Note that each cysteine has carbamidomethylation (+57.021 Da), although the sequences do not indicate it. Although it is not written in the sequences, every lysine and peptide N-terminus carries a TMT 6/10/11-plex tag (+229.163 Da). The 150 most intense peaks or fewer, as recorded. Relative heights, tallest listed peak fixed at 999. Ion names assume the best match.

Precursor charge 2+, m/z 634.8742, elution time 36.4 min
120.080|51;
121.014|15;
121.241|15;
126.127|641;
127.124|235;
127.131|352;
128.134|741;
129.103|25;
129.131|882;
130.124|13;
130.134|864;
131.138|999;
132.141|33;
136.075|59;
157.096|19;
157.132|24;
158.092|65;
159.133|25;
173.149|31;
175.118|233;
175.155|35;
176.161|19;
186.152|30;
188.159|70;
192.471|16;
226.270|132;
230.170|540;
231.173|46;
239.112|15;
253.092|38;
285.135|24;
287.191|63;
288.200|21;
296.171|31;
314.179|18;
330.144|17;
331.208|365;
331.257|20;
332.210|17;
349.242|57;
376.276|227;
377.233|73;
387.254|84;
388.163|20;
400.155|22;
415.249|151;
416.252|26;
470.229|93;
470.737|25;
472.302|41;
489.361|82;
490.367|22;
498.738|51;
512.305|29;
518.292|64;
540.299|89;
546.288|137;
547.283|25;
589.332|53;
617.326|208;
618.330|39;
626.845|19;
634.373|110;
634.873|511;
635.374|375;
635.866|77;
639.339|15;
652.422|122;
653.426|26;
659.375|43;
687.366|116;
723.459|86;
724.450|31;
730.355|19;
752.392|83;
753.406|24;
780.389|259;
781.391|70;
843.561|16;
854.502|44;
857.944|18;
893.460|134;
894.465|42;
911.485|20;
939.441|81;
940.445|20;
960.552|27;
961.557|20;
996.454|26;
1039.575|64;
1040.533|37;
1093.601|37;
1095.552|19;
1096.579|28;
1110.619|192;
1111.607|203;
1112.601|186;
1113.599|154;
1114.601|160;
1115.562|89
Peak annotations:
reporter 126.127
reporter 127.124
reporter 127.131
reporter 128.134
reporter 129.131
reporter 130.134
reporter 131.138
reporter M+1 132.141
imm(Y) 136.075
tag ion 230.170
tag ion M+1 231.173
b1 287.191
y1 376.276
a2 387.254
b2 415.249
b2 M+1 416.252
y2 489.361
y2 M+1 490.367
a3 518.292
b3 546.288
a4 589.332
b4 617.326
b4 M+1 618.330
prec^2 634.873
prec^2 M+1 635.374
y3 652.422
y3 M+1 653.426
y4 723.459
a5 752.392
b5 780.389
b5 M+1 781.391
y5 854.502
Proposed sequence: GQMAYIK
Conf.: high
Elemental formula: C52[13C]8H99N11[15N]2O14S
Monoisotopic mass: 1267.7364 Da
Share of listed intensity explained: 67%
Cleavages seen: 6 of 6
Protein: Adaptin ear-binding coat-associated protein 2 (NECAP2, Q9NVZ3)
Location: 52-58
Taxon: Homo sapiens
Measured neutral mass: 1267.734 Da
Order taken from the database: none

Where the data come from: Sampled organism(s): Homo sapiens. Digestion was done with trypsin. The fragmentation method was HCD, and the measurements were made on Orbitrap Fusion.